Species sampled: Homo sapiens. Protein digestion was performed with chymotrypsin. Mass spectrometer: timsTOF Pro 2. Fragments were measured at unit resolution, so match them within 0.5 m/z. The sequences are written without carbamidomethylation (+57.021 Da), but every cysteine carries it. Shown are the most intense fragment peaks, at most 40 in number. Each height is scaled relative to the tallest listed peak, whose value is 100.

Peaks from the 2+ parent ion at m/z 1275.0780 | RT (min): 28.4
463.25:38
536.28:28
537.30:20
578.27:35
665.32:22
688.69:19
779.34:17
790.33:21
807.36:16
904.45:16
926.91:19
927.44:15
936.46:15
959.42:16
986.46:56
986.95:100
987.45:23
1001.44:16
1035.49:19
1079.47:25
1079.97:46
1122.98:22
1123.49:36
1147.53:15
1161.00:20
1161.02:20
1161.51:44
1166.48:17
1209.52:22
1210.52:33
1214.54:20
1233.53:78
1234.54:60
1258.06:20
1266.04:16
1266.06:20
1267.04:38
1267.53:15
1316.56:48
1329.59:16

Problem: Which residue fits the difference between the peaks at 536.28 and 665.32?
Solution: The spacing comes out at 129.04. That corresponds to glutamate (E), residue mass 129.04.

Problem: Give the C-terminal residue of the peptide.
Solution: Leucine or isoleucine, L/I.

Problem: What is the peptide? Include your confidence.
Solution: DLYADPDGSPATLPGGKDNEETSSL
Conf.: 99%

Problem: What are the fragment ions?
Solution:
463.25  b4
536.28  y5
578.27  b5
665.32  y6
779.34  y7
790.33  b7
986.95  y20²⁺
1079.47  y10
1079.97  y22²⁺
1161.51  y23²⁺
1233.53  y12
1234.54  y12 13C
1266.06  precursor-H2O²⁺
1267.04  precursor-NH3²⁺
1316.56  b13
1329.59  y13-NH3

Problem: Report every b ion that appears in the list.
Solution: b4, b5, b7 and b13.